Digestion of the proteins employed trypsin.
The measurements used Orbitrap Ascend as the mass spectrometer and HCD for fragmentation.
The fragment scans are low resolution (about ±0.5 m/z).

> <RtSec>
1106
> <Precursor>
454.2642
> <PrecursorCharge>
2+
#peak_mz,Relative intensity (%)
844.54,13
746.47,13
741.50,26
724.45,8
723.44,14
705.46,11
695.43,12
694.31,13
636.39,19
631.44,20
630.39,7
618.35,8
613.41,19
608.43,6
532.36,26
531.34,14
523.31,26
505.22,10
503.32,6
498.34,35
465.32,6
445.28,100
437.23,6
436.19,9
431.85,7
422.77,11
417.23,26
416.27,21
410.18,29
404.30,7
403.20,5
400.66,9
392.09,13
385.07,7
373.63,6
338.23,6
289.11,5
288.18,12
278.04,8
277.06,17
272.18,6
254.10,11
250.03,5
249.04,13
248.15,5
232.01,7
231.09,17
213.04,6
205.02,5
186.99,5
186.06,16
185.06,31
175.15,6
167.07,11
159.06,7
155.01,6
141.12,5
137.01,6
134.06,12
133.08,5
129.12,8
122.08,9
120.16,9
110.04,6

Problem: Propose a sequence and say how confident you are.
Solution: R(+10)QDLLSR(+10), 0.99

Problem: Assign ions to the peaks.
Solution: 167.07: y1-H2O, 185.06: y1, 272.18: y2, 410.18: b3, 445.28: precursor-H2O 2+, 498.34: y4, 505.22: b4-H2O, 523.31: b4, 608.43: a5, 613.41: y5, 618.35: b5-H2O, 636.39: b5, 705.46: b6-H2O, 723.44: b6, 741.50: y6

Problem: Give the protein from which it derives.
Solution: Epiplakin (EPPK1, P58107), residues 2468 to 2474.